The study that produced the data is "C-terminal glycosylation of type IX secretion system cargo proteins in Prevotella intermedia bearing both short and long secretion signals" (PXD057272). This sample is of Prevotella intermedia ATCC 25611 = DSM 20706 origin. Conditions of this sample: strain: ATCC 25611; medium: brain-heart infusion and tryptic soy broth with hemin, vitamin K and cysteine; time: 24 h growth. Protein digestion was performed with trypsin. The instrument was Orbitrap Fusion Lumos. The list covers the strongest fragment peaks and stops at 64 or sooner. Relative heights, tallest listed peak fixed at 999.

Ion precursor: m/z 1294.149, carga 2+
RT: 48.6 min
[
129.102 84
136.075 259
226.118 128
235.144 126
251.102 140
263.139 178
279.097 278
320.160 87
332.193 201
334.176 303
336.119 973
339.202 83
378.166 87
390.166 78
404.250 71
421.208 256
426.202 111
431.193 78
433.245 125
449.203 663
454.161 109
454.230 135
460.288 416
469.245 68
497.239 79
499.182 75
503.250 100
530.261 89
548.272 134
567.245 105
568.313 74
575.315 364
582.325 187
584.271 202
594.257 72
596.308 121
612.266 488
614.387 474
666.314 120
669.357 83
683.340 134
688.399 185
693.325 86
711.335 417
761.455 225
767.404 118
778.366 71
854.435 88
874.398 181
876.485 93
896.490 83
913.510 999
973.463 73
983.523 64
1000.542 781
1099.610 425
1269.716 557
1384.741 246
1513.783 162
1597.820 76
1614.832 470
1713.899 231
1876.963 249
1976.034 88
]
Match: DYGLYVYVTEDGLVSPQIDKGQK (prob. 50%) / DYGLYVYVTEDGIVSPQIDKGQK (prob. 50%)
What each peak is under the best match: 129.102 y1-H2O, 136.075 imm Y, 226.118 PQ internal, 235.144 YV-CO internal, 251.102 a2, 263.139 YV internal, 279.097 b2, 332.193 y3, 334.176 YGL internal, 336.119 b3, 339.202 PQI internal, 421.208 a4, 426.202 YVY internal, 431.193 b4-H2O, 433.245 GLYV internal, 449.203 b4, 454.230 PQID internal, 460.288 y4, 497.239 YGLY internal, 575.315 y5, 582.325 PQIDK internal, 584.271 a5, 594.257 b5-H2O, 612.266 b5, 683.340 a6, 688.399 y6, 693.325 b6-H2O, 711.335 b6, 874.398 b7, 896.490 y8-NH3, 913.510 y8, 973.463 b8, 983.523 y9-NH3, 1000.542 y9, 1099.610 y10, 1269.716 y12, 1384.741 y13, 1513.783 y14, 1597.820 y15-NH3, 1614.832 y15, 1713.899 y16, 1876.963 y17, 1976.034 y18